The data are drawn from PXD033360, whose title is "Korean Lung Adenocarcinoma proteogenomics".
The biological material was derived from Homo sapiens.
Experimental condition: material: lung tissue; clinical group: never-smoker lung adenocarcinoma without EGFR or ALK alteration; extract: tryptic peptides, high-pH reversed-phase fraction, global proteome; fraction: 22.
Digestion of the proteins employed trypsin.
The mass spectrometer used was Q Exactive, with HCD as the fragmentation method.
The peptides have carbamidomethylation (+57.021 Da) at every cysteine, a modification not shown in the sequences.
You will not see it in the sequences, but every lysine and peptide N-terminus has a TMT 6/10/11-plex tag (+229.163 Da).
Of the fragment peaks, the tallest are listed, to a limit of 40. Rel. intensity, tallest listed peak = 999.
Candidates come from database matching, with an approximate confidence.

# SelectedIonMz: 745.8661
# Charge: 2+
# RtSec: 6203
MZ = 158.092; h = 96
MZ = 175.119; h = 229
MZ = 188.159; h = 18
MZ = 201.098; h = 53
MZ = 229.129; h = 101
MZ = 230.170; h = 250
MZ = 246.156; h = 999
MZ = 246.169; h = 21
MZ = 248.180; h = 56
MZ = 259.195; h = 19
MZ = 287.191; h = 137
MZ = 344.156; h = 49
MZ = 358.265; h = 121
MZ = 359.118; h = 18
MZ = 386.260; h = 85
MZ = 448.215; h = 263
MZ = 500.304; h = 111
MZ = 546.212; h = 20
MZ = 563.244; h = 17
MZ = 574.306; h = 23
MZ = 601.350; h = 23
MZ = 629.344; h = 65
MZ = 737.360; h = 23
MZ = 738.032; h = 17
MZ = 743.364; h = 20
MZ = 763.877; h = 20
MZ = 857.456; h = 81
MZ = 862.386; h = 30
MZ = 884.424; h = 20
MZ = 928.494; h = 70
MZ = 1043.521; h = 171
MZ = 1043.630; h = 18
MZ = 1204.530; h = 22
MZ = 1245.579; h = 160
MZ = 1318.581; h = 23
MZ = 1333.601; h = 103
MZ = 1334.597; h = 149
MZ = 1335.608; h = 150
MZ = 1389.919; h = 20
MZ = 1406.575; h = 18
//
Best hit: GVNEDLADSDAR (99%)
Formula: C57[13C]4H100N17[15N]O25 | Calculated monoisotopic mass: 1489.7212 Da | Error: -2.4 ppm | Measured neutral mass: 1489.718 Da | Specificity: one end was not made by the enzyme | Order taken from the database: D5-L6, S9-D10
Assignments: y1-NH3 (158.092), y1 (175.119), y2-NH3 (229.129), tag ion (230.170), y2 (246.156), a1 (259.195), b1 (287.191), y3-NH3 (344.156), a2 (358.265), int NED (359.118), b2 (386.260), y4 (448.215), b3 (500.304), y5-NH3 (546.212), y5 (563.244), a4 (601.350), b4 (629.344), precursor-NH3++ (737.360), b6 (857.456), y8 (862.386), b7 (928.494), b8 (1043.521), b10 (1245.579)